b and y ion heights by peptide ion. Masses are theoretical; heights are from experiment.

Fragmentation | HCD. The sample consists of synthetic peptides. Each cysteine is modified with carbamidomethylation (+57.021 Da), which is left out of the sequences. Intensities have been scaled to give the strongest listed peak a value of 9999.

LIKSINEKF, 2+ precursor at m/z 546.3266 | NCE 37
166.086 4565 <y1>,
227.175 2131 <b2>,
294.181 4682 <y2>,
423.224 1032 <y3>,
433.243 3044 <y7++>,
537.267 4663 <y4>,
650.351 1366 <y5>,
669.429 1229 <b6>,
737.383 6381 <y6>,
865.478 9999 <y7>,
978.562 1488 <y8>

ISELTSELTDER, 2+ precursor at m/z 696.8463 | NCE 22
175.119 557 <y1>,
201.123 2191 <b2>,
304.162 2040 <y2>,
330.166 4909 <b3>,
419.188 1654 <y3>,
443.250 3269 <b4>,
475.725 193 <y8++>,
520.236 3376 <y4>,
532.267 397 <y9++>,
544.298 1755 <b5>,
596.788 2018 <y10++>,
633.320 3501 <y5>,
640.304 1321 <y11++>,
760.372 1139 <b7>,
762.363 2522 <y6>,
849.395 7748 <y7>,
873.456 754 <b8>,
950.443 9999 <y8>,
974.504 330 <b9>,
1063.527 3032 <y9>,
1089.531 477 <b10>,
1192.569 1961 <y10>,
1218.574 182 <b11>,
1279.601 1659 <y11>

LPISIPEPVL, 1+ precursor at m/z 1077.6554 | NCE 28
211.144 693 <b2>,
231.170 91 <y2>,
324.228 663 <b3>,
328.223 6083 <y3>,
411.260 2495 <b4>,
457.266 225 <y4>,
524.344 2536 <b5>,
554.318 9999 <y5>,
621.397 178 <b6>,
667.403 615 <y6>,
750.440 1501 <b7>,
754.435 205 <y7>,
847.492 61 <b8>,
867.519 42 <y8>,
946.561 550 <b9>,
964.571 213 <y9>

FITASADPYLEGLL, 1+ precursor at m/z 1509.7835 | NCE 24
261.160 56 <b2>,
362.207 184 <b3>,
431.250 122 <y4>,
433.245 190 <b4>,
520.277 303 <b5>,
544.334 315 <y5>,
591.314 311 <b6>,
706.341 2973 <b7>,
803.393 239 <b8>,
804.450 9999 <y7>,
919.477 1548 <y8>,
966.457 2160 <b9>,
990.514 467 <y9>,
1077.546 734 <y10>,
1079.541 2829 <b10>,
1148.583 412 <y11>,
1208.583 3674 <b11>,
1249.631 793 <y12>,
1265.605 2019 <b12>,
1378.689 3696 <b13>

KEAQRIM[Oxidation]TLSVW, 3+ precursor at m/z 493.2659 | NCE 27
205.097 9999 <y1>,
258.145 110 <b2>,
304.166 698 <y2>,
329.182 79 <b3>,
437.234 222 <b7++>,
487.758 455 <b8++>,
544.300 1929 <b9++>,
587.816 5488 <b10++>,
613.342 174 <b5>,
637.350 5971 <b11++>,
752.365 268 <y6>,
873.461 89 <b7>,
1174.625 135 <b10>

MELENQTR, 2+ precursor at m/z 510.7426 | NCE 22
175.119 374 <y1>,
261.090 8046 <b2>,
276.167 776 <y2>,
324.159 59 <y5++>,
374.174 1215 <b3>,
380.701 1659 <y6++>,
404.225 423 <y3>,
445.222 447 <y7++>,
503.217 687 <b4>,
518.268 2416 <y4>,
617.260 105 <b5>,
647.311 3864 <y5>,
745.319 166 <b6>,
760.395 9999 <y6>,
846.366 79 <b7>,
889.437 2612 <y7>

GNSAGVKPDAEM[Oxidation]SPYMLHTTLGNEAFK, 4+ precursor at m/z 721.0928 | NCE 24
147.113 446 <y1>,
172.072 2007 <b2>,
259.104 1271 <b3>,
513.746 581 <b11++>,
541.273 713 <y14+++>,
559.285 835 <y10++>,
619.295 756 <y16+++>,
665.325 603 <y6>,
756.682 1538 <y20+++>,
799.380 3884 <y21+++>,
811.406 5141 <y14++>,
832.403 640 <y22+++>,
851.410 9999 <y23+++>,
854.922 2419 <y15++>,
875.089 5468 <y24+++>,
904.100 6733 <y25+++>,
928.440 3361 <y16++>,
980.505 595 <y9>,
1026.485 1485 <b11>,
1134.519 1911 <y20++>

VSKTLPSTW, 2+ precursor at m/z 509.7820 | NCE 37
187.108 1140 <b2>,
205.097 9999 <y1>,
306.145 6235 <y2>,
315.203 1160 <b3>,
393.177 458 <y3>,
416.250 2013 <b4>,
490.230 4365 <y4>,
529.334 2379 <b5>,
603.314 516 <y5>,
626.387 221 <b6>,
713.419 460 <b7>,
814.467 446 <b8>,
832.456 782 <y7>,
919.488 1260 <y8>

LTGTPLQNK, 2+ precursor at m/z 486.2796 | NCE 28
147.113 277 <y1>,
215.139 5961 <b2>,
261.156 1167 <y2>,
272.160 227 <b3>,
300.179 1675 <y5++>,
350.703 297 <y6++>,
373.208 1108 <b4>,
379.214 21 <y7++>,
389.214 1100 <y3>,
429.738 358 <y8++>,
470.261 83 <b5>,
502.298 532 <y4>,
599.351 9999 <y5>,
700.399 761 <y6>,
711.404 32 <b7>,
757.420 8075 <y7>,
825.446 43 <b8>,
858.468 3361 <y8>

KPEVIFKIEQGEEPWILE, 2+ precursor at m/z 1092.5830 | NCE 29
148.060 239 <y1>,
226.155 1576 <b2>,
261.145 1018 <y2>,
355.198 600 <b3>,
374.229 464 <y3>,
454.266 1487 <b4>,
560.308 276 <y4>,
567.350 2546 <b5>,
657.361 4919 <y5>,
699.885 432 <b12++>,
714.419 2312 <b6>,
764.406 1931 <b13++>,
786.403 483 <y6>,
812.933 2922 <b14++>,
842.513 1224 <b7>,
905.972 8236 <b15++>,
955.598 1800 <b8>,
962.514 9999 <b16++>,
972.467 137 <y8>,
1019.056 3967 <b17++>,
1084.640 1318 <b9>,
1100.526 171 <y9>,
1212.699 1031 <b10>,
1229.568 109 <y10>,
1269.720 248 <b11>,
1398.763 608 <b12>,
1470.747 179 <y12>,
1527.805 940 <b13>

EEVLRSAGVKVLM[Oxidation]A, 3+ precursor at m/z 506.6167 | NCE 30
237.090 3049 <y2>,
259.092 1885 <b2>,
350.174 1433 <y3>,
471.256 503 <b9++>,
524.303 4956 <y10++>,
577.338 2364 <y5>,
580.845 7485 <y11++>,
584.838 443 <b11++>,
630.379 9999 <y12++>,
641.380 811 <b12++>,
694.900 1941 <y13++>,
733.428 3078 <y7>,
891.497 373 <y9>

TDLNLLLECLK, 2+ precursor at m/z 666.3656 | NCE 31
147.113 746 <y1>,
217.082 4470 <b2>,
260.197 554 <y2>,
330.166 1538 <b3>,
420.228 2666 <y3>,
444.209 2331 <b4>,
549.270 3881 <y4>,
557.293 2029 <b5>,
662.354 7963 <y5>,
670.377 554 <b6>,
775.438 9999 <y6>,
783.461 153 <b7>,
888.522 4477 <y7>,
1002.565 5004 <y8>,
1115.649 1822 <y9>,
1230.676 338 <y10>

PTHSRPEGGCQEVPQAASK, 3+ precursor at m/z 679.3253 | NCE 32
147.113 771 <y1>,
199.108 889 <b2>,
234.145 2193 <y2>,
301.169 666 <y6++>,
305.182 1528 <y3>,
336.167 418 <b3>,
376.219 1946 <y4>,
504.278 511 <y5>,
540.238 1064 <b10++>,
559.269 369 <y10++>,
579.300 589 <b5>,
601.330 9999 <y6>,
604.267 1678 <b11++>,
668.789 6659 <b12++>,
700.399 1931 <y7>,
718.323 2983 <b13++>,
829.441 1200 <y8>,
830.878 663 <b15++>,
850.905 2529 <y16++>,
862.417 460 <b8>,
866.397 505 <b16++>,
901.916 402 <b17++>,
919.434 3906 <y17++>,
919.438 3906 <b9>,
969.958 1649 <y18++>,
1336.570 1351 <b12>,
1435.638 1182 <b13>